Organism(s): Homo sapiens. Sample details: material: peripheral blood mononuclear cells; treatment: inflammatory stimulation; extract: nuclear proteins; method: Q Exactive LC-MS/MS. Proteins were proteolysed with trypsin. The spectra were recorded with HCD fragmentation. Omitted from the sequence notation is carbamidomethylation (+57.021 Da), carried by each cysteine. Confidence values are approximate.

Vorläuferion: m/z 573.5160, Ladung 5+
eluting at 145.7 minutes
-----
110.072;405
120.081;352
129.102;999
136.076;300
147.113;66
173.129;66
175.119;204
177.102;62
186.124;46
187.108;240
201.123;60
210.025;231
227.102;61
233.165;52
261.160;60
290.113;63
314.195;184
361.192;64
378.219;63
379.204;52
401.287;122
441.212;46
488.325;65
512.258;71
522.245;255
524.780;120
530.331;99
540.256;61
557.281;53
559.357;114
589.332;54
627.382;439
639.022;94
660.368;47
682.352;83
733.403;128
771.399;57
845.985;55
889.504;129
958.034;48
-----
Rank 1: DVKGSYVSIHSSGFRDFLLKPELLR
Estimated confidence: 0.90
Other contenders: -
PTMs: none
Chemical formula: C131H207N35O37
Mass error: +1.5 ppm
Share of listed intensity explained: 52%
Source protein: Spliceosome RNA helicase DDX39B (DDX39B, Q13838)
Stretches of unproven order: D1-I9, S12-K20
Fragment assignments:
110.072  immonium H
120.081  immonium F
136.076  immonium Y
173.129  internal SI-CO
175.119  y1
186.124  internal KG
187.108  a2
201.123  internal SI
227.102  internal PE
233.165  internal FL-CO
261.160  internal FL
314.195  y5++
401.287  y3
530.331  y4
627.382  y5
639.022  y16+++
845.985  y14++
889.504  y15++
958.034  y16++